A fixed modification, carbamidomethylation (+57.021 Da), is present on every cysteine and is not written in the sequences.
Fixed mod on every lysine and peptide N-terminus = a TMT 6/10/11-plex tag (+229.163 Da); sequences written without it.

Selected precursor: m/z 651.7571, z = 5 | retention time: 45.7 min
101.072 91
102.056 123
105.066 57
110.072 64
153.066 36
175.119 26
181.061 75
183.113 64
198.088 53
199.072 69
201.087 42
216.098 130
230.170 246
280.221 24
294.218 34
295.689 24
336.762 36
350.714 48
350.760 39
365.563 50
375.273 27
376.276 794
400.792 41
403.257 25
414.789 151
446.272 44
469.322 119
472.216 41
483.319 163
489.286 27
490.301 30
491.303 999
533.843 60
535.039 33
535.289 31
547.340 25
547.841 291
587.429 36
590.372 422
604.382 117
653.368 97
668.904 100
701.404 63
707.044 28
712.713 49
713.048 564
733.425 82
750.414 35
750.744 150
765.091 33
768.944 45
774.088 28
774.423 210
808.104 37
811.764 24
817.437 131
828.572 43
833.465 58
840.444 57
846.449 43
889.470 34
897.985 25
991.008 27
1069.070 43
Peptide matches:
1. KIQHELEEAEERADIAESQVN(+0.98)K: toss-up
2. KLQHELEEAEERADIAESQVN(+0.98)K: toss-up
The I/L forms fit the peaks equally well.
Precursor neutral mass: 3253.749 Da
Ion assignments, assuming the first: imm. Q at 101.072, imm. E at 102.056, imm. H at 110.072, int SQ-H2O at 198.088, int EA at 201.087, int SQ at 216.098, whole tag at 230.170, b(1)²⁺ at 294.218, y(3)²⁺ at 295.689, b(2)²⁺ at 350.760, b(5)³⁺ at 365.563, y(1) at 376.276, b(6)³⁺ at 403.257, b(3)²⁺ at 414.789, b(7)³⁺ at 446.272, int ERAD at 472.216, b(4)²⁺ at 483.319, b(8)³⁺ at 489.286, y(2) at 491.303, b(5)²⁺ at 547.841, b(1) at 587.429, y(3) at 590.372, b(6)²⁺ at 604.382, b(7)²⁺ at 668.904, y(4)-NH3 at 701.404, b(14)³⁺ at 713.048, b(8)²⁺ at 733.425, b(15)³⁺ at 750.744, b(9)²⁺ at 768.944, b(16)³⁺ at 774.423, b(17)³⁺ at 817.437, b(3) at 828.572, b(10)²⁺ at 833.465, b(18)³⁺ at 846.449, b(11)-NH3²⁺ at 889.470, b(11)²⁺ at 897.985, b(14)²⁺ at 1069.070

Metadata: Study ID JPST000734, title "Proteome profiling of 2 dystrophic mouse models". Species of origin: Mus musculus. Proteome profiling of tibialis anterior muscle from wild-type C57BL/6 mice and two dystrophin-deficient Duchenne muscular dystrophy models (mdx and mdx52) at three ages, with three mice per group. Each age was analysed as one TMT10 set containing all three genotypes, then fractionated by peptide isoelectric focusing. Experimental condition: strain: C57BL/6 background; material: tibialis anterior muscle; health: mixed: healthy and Duchenne muscular dystrophy models; time: 16 weeks of age; multiplexed genotypes: wild type, mdx, mdx52 (3 mice each); fraction: IEF fraction 46. Proteins were proteolysed with trypsin. Precursors were fragmented using HCD; instrument: Q Exactive.